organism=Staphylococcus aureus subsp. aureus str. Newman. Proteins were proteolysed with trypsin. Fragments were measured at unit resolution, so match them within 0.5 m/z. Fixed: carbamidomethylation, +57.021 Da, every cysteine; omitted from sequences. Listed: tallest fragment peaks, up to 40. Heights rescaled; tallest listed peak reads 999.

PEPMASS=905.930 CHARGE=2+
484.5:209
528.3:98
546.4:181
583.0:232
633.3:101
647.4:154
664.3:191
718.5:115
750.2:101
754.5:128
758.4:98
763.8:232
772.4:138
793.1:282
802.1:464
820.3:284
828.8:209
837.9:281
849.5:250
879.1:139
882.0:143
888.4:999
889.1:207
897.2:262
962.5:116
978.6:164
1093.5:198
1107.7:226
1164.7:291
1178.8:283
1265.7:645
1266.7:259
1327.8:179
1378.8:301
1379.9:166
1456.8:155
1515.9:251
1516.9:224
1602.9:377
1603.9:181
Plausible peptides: {"HASHLSAEEMAYESLK[Label:13C(6)15N(2)]": 0.99}
Modifications: a heavy SILAC label on K16
Molecular formula: C71[13C]6H119N19[15N]2O27S
Intensity explained: 69%
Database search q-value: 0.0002
Source protein: ATP-dependent protease subunit HslV (hslV, A6QGF3)
Taxon: Staphylococcus aureus
Observed mass: 1809.845 Da
Order not fixed by the main ion series: L15-K16
Explained peaks:
484.5,y(4)
647.4,y(5)
718.5,y(6)
849.5,y(7)
978.6,y(8)
1107.7,y(9)
1178.8,y(10)
1265.7,y(11)
1378.8,y(12)
1515.9,y(13)
758.4,y(13)++
1602.9,y(14)
802.1,y(14)++
837.9,y(15)++
546.4,b(5)
633.3,b(6)
962.5,b(9)
1093.5,b(10)
1164.7,b(11)
583.0,b(11)++
1327.8,b(12)
1456.8,b(13)
772.4,b(14)++
528.3,b(5)-H2O
897.2,precursor-H2O++
1266.7,y(11) isotope
1379.9,y(12) isotope
1516.9,y(13) isotope
1603.9,y(14) isotope